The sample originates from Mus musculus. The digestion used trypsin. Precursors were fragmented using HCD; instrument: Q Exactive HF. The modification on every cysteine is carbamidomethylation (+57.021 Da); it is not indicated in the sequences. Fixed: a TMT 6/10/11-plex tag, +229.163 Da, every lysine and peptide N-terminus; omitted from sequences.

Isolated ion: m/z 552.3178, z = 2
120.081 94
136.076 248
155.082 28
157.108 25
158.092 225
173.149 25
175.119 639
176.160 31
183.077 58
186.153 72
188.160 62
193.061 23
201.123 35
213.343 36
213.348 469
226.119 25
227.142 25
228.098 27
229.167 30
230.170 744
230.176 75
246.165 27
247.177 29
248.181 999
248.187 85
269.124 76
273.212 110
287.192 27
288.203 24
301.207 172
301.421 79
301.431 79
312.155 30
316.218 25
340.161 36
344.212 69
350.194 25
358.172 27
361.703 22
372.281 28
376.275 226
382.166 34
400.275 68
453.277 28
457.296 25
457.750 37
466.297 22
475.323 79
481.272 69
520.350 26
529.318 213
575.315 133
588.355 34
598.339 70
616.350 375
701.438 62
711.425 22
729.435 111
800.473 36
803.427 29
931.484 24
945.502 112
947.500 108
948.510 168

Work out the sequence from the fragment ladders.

Precursor m/z 552.3178 at 2+ works out to 1102.621 Da neutral mass.

Here is the y series, read from the C-terminus and starting from water plus a proton (19.018):
y1 175.119: +156.101 = R
y? 575.315: +400.196 = an unassigned stretch
y? 803.427: +228.112 = perhaps D + L/I, or E + V, or M + P (order unknown)
MH+ minus the last y ion: 300.20 = A with the terminal +229.16

Starting from a proton (1.007), the b series reads from the N-terminus:
b1 301.207: +300.200 = A with the terminal +229.16
b2 400.275: +99.068 = V
b3 529.318: +129.043 = E
b4 616.350: +87.032 = S
b5 729.435: +113.085 = L/I
b6 800.473: +71.038 = A
Mass difference, last b ion to MH+ minus H2O: 285.14 = perhaps E + R, or V + W (order unknown)

The complement of y 175.119 lies 129.04 from b 800.473: E

The matched sequence, AVESLAER, has a theoretical mass of 1102.619 Da. These steps cannot tell L from I.

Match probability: 99%
What each peak is: 230.17 (intact tag) | 175.12 (y(1)) | 616.35 (b(4)) | 158.09 (y(1)-NH3) | 529.32 (b(3)) | 301.21 (b(1)) | 575.32 (y(5)) | 729.44 (b(5)) | 273.21 (a(1)) | 598.34 (b(4)-H2O) | 400.28 (b(2)) | 701.44 (a(5)) | 800.47 (b(6)) | 588.36 (a(4)) | 803.43 (y(7)) | 372.28 (a(2)) | 358.17 (y(3)-NH3) | 157.11 (y(1)-H2O) | 711.43 (b(5)-H2O)